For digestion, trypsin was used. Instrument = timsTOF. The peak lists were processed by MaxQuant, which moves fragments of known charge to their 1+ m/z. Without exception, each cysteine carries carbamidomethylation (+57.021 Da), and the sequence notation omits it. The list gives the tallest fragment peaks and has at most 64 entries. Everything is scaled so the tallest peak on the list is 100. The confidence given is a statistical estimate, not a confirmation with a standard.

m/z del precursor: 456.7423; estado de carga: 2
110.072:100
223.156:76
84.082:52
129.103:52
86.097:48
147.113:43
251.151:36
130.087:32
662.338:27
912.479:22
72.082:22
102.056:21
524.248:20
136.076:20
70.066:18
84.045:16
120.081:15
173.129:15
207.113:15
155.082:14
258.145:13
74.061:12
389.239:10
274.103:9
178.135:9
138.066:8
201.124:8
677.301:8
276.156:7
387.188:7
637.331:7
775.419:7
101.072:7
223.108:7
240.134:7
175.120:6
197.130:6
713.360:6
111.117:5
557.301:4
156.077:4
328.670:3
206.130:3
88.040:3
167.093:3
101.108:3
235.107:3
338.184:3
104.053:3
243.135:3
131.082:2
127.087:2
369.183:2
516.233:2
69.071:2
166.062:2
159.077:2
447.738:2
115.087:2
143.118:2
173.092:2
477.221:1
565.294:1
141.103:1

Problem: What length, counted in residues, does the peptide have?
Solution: 8 residues long.

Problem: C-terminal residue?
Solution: That is lysine (K).

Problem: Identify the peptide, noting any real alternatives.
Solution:
  HISADLEK [99%]

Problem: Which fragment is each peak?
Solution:
m/z 110.072: Imm-H
m/z 223.156: a(2)
m/z 84.082: Imm-K-NH3
m/z 129.103: y(1)-H2O
m/z 86.097: Imm-L/I
m/z 147.113: y(1)
m/z 251.151: b(2)
m/z 130.087: y(1)-NH3
m/z 662.338: y(6)
m/z 912.479: parent
m/z 102.056: Imm-E
m/z 524.248: b(5)
m/z 84.045: Imm-E-H2O
m/z 173.129: int(IS-CO)
m/z 258.145: y(2)-H2O
m/z 389.239: y(3)
m/z 274.103: int(SAD)
m/z 201.124: int(IS)
m/z 276.156: y(2)
m/z 387.188: int(ISAD)
m/z 637.331: b(6)
m/z 775.419: y(7)
m/z 88.040: Imm-D
m/z 101.108: Imm-K
m/z 338.184: b(3)
m/z 243.135: int(LE)
m/z 131.082: int(SA-CO)
m/z 159.077: int(SA)
m/z 447.738: parent-H2O^2